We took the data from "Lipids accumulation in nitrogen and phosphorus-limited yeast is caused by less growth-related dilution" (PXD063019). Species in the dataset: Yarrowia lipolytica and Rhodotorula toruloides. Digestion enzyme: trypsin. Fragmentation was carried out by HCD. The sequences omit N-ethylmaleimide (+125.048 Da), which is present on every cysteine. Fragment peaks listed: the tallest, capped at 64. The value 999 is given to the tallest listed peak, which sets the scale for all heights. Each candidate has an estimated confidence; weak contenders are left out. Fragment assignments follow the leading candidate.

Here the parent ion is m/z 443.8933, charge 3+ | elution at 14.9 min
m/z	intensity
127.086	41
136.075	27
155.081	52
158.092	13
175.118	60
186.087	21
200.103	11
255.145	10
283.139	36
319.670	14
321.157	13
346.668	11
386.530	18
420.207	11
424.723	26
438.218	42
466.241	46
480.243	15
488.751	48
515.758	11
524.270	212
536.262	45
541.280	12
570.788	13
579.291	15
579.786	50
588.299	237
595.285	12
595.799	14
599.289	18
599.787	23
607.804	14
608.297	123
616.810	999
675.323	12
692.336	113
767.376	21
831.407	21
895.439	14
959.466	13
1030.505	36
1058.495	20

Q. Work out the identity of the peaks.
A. {"616.810": "y_11 2+", "588.299": "y_10 2+", "524.270": "y_9 2+", "608.297": "y_11-NH3 2+", "692.336": "y_6", "175.118": "y_1", "155.081": "b_2", "579.786": "y_10-NH3 2+", "488.751": "y_8 2+", "466.241": "y_4", "438.218": "p-NH3 3+", "127.086": "a_2", "1030.505": "y_9-NH3", "283.139": "b_3", "136.075": "immonium Y", "424.723": "y_7 2+", "186.087": "internal GQ", "831.407": "y_7-NH3", "480.243": "y_8-NH3 2+", "579.291": "y_10-H2O 2+", "319.670": "b_6 2+", "607.804": "y_11-H2O 2+", "321.157": "y_2-NH3", "959.466": "y_8-NH3", "158.092": "y_1-NH3", "595.285": "y_5", "346.668": "y_6 2+", "515.758": "y_9-NH3 2+", "200.103": "internal QA", "255.145": "a_3"}

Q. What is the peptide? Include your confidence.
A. PGQAQRPEGAYR - 99%

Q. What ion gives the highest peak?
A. m/z 616.810 is identified as y_11 2+, representing the last 11 residues (GQAQRPEGAYR), charge 2+.

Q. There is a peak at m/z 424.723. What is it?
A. Identity of m/z 424.723: y_7 2+ - the last 7 residues (RPEGAYR), charge 2+.